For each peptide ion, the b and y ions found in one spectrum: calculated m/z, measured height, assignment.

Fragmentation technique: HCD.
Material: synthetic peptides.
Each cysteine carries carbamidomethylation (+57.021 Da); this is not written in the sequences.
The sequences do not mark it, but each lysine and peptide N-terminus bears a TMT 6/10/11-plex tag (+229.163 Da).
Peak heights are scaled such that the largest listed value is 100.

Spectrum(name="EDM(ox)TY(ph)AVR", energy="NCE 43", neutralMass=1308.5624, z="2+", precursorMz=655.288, peak_mz=np.array([175.119, 274.187, 345.224, 359.213, 474.240, 588.254, 621.275, 689.302, 722.323, 965.352, 1036.390]), abundance=np.array([100, 9, 7, 25, 51, 44, 3, 10, 4, 1, 1]), ann=["y(1)", "y(2)", "y(3)", "b(1)", "b(2)", "y(4)", "b(3)", "y(5)", "b(4)", "b(5)", "b(6)"])

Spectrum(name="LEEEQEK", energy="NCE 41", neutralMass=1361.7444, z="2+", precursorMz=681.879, peak_mz=np.array([343.254, 376.276, 472.297, 505.318, 601.339, 633.377, 730.382, 762.419, 858.441, 891.462, 987.483, 1020.505]), abundance=np.array([86, 100, 86, 43, 71, 39, 67, 33, 42, 39, 33, 42]), ann=["b(1)", "y(1)", "b(2)", "y(2)", "b(3)", "y(3)", "b(4)", "y(4)", "b(5)", "y(5)", "b(6)", "y(6)"])

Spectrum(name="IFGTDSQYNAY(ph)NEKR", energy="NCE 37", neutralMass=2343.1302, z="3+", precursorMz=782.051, peak_mz=np.array([175.119, 266.692, 331.213, 343.254, 388.235, 490.323, 509.750, 532.377, 545.268, 547.344, 602.290, 648.392, 661.419, 683.821, 763.419, 775.462, 791.367, 850.451, 927.915, 978.509, 1001.449, 1018.492, 1085.517, 1089.529, 1141.573, 1203.572, 1255.616]), abundance=np.array([55, 45, 7, 100, 7, 30, 3, 14, 11, 16, 13, 18, 3, 12, 73, 8, 26, 19, 7, 27, 16, 11, 12, 6, 7, 6, 4]), ann=["y(1)", "y(2)²⁺", "y(3)²⁺", "b(1)", "y(4)²⁺", "b(2)", "y(5)²⁺", "y(2)", "y(6)²⁺", "b(3)", "y(7)²⁺", "b(4)", "y(3)", "y(8)²⁺", "b(5)", "y(4)", "y(10)²⁺", "b(6)", "y(13)²⁺", "b(7)", "y(14)²⁺", "y(5)", "b(14)²⁺", "y(6)", "b(8)", "y(7)", "b(9)"])

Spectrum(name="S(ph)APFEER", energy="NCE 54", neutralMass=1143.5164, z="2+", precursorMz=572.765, peak_mz=np.array([175.119, 304.162, 397.169, 433.204, 468.206, 580.273, 677.325, 712.327, 748.362]), abundance=np.array([100, 53, 14, 4, 4, 5, 8, 1, 3]), ann=["y(1)", "y(2)", "b(1)", "y(3)", "b(2)", "y(4)", "y(5)", "b(4)", "y(6)"])

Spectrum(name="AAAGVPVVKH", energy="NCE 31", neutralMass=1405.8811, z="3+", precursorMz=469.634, peak_mz=np.array([156.077, 257.171, 301.207, 306.705, 356.239, 372.244, 404.766, 443.282, 500.303, 513.335, 599.371, 612.403, 626.413, 711.471, 795.493, 808.524, 894.561]), abundance=np.array([46, 7, 2, 20, 6, 4, 68, 5, 72, 40, 100, 35, 48, 9, 12, 18, 3]), ann=["y(1)", "y(2)²⁺", "b(1)", "y(3)²⁺", "y(4)²⁺", "b(2)", "y(5)²⁺", "b(3)", "b(4)", "y(2)", "b(5)", "y(3)", "b(9)²⁺", "y(4)", "b(7)", "y(5)", "b(8)"])

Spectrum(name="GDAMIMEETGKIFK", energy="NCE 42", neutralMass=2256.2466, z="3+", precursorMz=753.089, peak_mz=np.array([287.192, 376.276, 402.219, 473.256, 497.347, 523.344, 525.857, 576.381, 604.296, 636.428, 640.903, 705.424, 717.380, 770.944, 811.420, 827.486, 848.421, 867.962, 893.006, 928.525, 941.496, 977.463, 993.686, 1106.506, 1151.755, 1207.554, 1264.575, 1280.798, 1409.840, 1540.881]), abundance=np.array([13, 58, 100, 57, 4, 49, 9, 10, 81, 22, 6, 3, 43, 5, 12, 3, 16, 3, 1, 3, 1, 11, 5, 7, 4, 3, 3, 2, 2, 1]), ann=["b(1)", "y(1)", "b(2)", "b(3)", "y(4)²⁺", "y(2)", "y(5)²⁺", "y(6)²⁺", "b(4)", "y(3)", "y(7)²⁺", "y(8)²⁺", "b(5)", "y(9)²⁺", "b(11)²⁺", "y(10)²⁺", "b(6)", "b(12)²⁺", "y(11)²⁺", "y(12)²⁺", "b(13)²⁺", "b(7)", "y(4)", "b(8)", "y(6)", "b(9)", "b(10)", "y(7)", "y(8)", "y(9)"])

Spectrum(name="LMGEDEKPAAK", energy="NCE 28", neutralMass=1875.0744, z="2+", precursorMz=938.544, peak_mz=np.array([343.254, 376.276, 447.313, 474.295, 486.834, 531.316, 551.355, 608.869, 615.403, 631.347, 660.359, 701.901, 715.392, 750.910, 767.421, 775.386, 904.428, 972.661, 1101.703, 1216.730, 1261.686, 1345.773, 1402.794, 1500.813, 1533.835]), abundance=np.array([55, 43, 20, 32, 24, 9, 75, 16, 100, 11, 19, 9, 7, 20, 19, 67, 31, 25, 44, 12, 35, 3, 13, 8, 10]), ann=["b(1)", "y(1)", "y(2)", "b(2)", "y(5)²⁺", "b(3)", "y(6)²⁺", "y(7)²⁺", "y(4)", "b(7)²⁺", "b(4)", "y(9)²⁺", "b(9)²⁺", "b(10)²⁺", "y(10)²⁺", "b(5)", "b(6)", "y(5)", "y(6)", "y(7)", "b(7)", "y(8)", "y(9)", "b(10)", "y(10)"])

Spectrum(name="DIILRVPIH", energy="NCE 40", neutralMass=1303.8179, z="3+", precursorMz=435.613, peak_mz=np.array([156.077, 269.161, 345.197, 366.214, 420.779, 458.281, 470.313, 518.839, 571.365, 575.381, 684.449]), abundance=np.array([100, 3, 25, 7, 62, 23, 10, 22, 21, 7, 10]), ann=["y(1)", "y(2)", "b(1)", "y(3)", "b(5)²⁺", "b(2)", "b(6)²⁺", "b(7)²⁺", "b(3)", "b(8)²⁺", "b(4)"])

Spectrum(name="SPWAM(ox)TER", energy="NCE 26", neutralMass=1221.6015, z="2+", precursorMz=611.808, peak_mz=np.array([175.119, 304.162, 317.202, 405.209, 453.711, 600.334, 671.371, 818.407, 906.414, 919.455, 1048.497]), abundance=np.array([54, 4, 98, 6, 10, 18, 24, 17, 100, 10, 49]), ann=["y(1)", "y(2)", "b(1)", "y(3)", "y(7)²⁺", "b(3)", "b(4)", "b(5)", "y(7)", "b(6)", "b(7)"])

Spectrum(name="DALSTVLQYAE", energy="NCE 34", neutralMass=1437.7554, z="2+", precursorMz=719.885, peak_mz=np.array([148.060, 219.098, 345.197, 382.161, 416.234, 510.219, 529.318, 616.350, 717.398, 816.466, 929.551, 1057.609, 1220.672]), abundance=np.array([16, 21, 6, 9, 8, 1, 21, 15, 69, 100, 46, 31, 1]), ann=["y(1)", "y(2)", "b(1)", "y(3)", "b(2)", "y(4)", "b(3)", "b(4)", "b(5)", "b(6)", "b(7)", "b(8)", "b(9)"])

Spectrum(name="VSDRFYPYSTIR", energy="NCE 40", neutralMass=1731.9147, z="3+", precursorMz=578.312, peak_mz=np.array([175.119, 288.203, 329.239, 344.203, 368.703, 389.251, 416.271, 417.737, 476.283, 499.269, 531.298, 547.795, 601.819, 629.327, 639.346, 672.843, 702.849, 723.367, 736.399, 779.909, 899.462, 997.530, 1046.531, 1344.679]), abundance=np.array([100, 9, 24, 34, 9, 5, 14, 10, 24, 34, 49, 9, 21, 17, 26, 16, 5, 7, 94, 9, 21, 4, 18, 2]), ann=["y(1)", "y(2)", "b(1)", "b(4)²⁺", "y(6)²⁺", "y(3)", "b(2)", "b(5)²⁺", "y(4)", "b(6)²⁺", "b(3)", "b(7)²⁺", "y(9)²⁺", "b(8)²⁺", "y(5)", "b(9)²⁺", "y(11)²⁺", "b(10)²⁺", "y(6)", "b(11)²⁺", "y(7)", "b(6)", "y(8)", "b(9)"])

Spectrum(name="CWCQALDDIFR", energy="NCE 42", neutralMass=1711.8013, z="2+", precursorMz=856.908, peak_mz=np.array([175.119, 322.187, 390.201, 435.271, 550.298, 576.280, 665.325, 736.311, 778.409, 849.446, 864.369, 935.406, 977.505, 1048.491, 1137.536, 1163.518, 1278.544, 1323.615]), abundance=np.array([88, 19, 69, 100, 64, 23, 7, 22, 4, 9, 27, 22, 3, 3, 6, 6, 15, 5]), ann=["y(1)", "y(2)", "b(1)", "y(3)", "y(4)", "b(2)", "y(5)", "b(3)", "y(6)", "y(7)", "b(4)", "b(5)", "y(8)", "b(6)", "y(9)", "b(7)", "b(8)", "y(10)"])

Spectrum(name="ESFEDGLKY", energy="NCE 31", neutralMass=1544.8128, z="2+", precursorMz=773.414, peak_mz=np.array([359.213, 446.245, 539.339, 593.313, 594.311, 652.423, 682.877, 709.445, 722.356, 824.472, 837.383, 894.404, 953.514, 1007.488, 1100.583, 1187.615]), abundance=np.array([34, 17, 27, 12, 2, 6, 57, 100, 20, 20, 95, 15, 12, 15, 9, 23]), ann=["b(1)", "b(2)", "y(2)", "b(3)", "y(8)²⁺", "y(3)", "b(8)²⁺", "y(4)", "b(4)", "y(5)", "b(5)", "b(6)", "y(6)", "b(7)", "y(7)", "y(8)"])